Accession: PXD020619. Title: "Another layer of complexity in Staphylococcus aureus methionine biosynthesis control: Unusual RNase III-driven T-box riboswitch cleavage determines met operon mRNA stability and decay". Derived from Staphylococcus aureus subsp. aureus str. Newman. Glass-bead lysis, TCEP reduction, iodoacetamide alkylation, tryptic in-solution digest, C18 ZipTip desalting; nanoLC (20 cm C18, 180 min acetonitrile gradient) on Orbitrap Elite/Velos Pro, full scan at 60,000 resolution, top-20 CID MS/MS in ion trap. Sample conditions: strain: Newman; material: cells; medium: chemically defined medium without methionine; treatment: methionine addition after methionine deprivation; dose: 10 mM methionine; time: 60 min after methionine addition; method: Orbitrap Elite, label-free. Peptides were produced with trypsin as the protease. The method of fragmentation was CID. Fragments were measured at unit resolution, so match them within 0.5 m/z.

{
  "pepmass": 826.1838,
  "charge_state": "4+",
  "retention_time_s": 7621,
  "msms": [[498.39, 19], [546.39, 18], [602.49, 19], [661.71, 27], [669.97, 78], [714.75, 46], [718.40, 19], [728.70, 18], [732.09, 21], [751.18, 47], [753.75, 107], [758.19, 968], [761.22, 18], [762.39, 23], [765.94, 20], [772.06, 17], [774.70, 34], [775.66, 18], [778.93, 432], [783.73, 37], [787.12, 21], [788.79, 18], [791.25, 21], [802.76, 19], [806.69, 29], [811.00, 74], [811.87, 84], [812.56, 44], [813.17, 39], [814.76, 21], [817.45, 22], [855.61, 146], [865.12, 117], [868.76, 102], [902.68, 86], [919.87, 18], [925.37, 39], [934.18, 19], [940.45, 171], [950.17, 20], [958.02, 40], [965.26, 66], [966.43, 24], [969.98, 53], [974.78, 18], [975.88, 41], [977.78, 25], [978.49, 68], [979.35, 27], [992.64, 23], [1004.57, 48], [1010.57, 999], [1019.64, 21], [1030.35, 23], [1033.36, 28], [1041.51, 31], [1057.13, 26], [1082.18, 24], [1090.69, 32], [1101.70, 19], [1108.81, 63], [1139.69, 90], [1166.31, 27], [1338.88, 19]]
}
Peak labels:
ion	m/z
b(15)^2	812.56
b(16)^2	855.61
y(23)^3	865.12
y(16)^2	868.76
y(24)^3	902.68
y(25)^3	940.45
y(27)^3	1010.57
y(10)	1090.69
Top candidate: DGTPIILLNDHYTLGSYPQIGTIASYHLTK
Estimated probability: 99%
Mods: none | Chemical formula: C151H233N37O46 | Theoretical neutral mass: 3300.7030 Da | Intensity explained: 34% | Observed mass: 3300.706 Da